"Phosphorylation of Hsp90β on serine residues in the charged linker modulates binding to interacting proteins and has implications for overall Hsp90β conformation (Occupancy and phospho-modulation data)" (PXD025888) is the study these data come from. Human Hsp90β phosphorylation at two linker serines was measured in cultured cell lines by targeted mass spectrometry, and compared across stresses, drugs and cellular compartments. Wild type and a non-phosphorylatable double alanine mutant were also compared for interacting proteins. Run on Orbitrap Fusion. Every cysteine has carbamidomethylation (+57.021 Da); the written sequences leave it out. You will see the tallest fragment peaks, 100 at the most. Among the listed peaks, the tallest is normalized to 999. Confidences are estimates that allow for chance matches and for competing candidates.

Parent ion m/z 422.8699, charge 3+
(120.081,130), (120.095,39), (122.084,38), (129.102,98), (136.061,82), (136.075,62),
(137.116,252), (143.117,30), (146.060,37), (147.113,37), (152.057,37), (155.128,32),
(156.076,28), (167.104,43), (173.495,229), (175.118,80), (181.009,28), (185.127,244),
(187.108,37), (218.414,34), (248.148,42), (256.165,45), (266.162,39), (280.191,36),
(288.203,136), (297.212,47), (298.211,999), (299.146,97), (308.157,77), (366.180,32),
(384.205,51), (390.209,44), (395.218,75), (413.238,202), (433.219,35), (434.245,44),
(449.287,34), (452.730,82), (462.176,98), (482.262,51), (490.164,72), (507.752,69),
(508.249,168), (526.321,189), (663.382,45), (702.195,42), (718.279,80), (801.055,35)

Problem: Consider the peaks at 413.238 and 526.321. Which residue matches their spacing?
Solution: Taking the difference yields 113.083, in agreement with leucine or isoleucine (L/I), residue mass 113.084.

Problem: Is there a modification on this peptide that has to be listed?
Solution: Modified: yes (a heavy SILAC label on K1, phosphorylation on S4 and a heavy SILAC label on R10).

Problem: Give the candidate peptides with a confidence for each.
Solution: K[+8.0142]QDS[+79.9663]GHLDLR[+10.0083] (0.99)

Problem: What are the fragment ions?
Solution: 298.21 (y2), 185.13 (y1), 413.24 (y3), 526.32 (y4), 452.73 (y8-H3PO4²⁺), 663.38 (y5), 390.21 (parent-H3PO4³⁺), 248.15 (b2-NH3), 366.18 (int(HLD))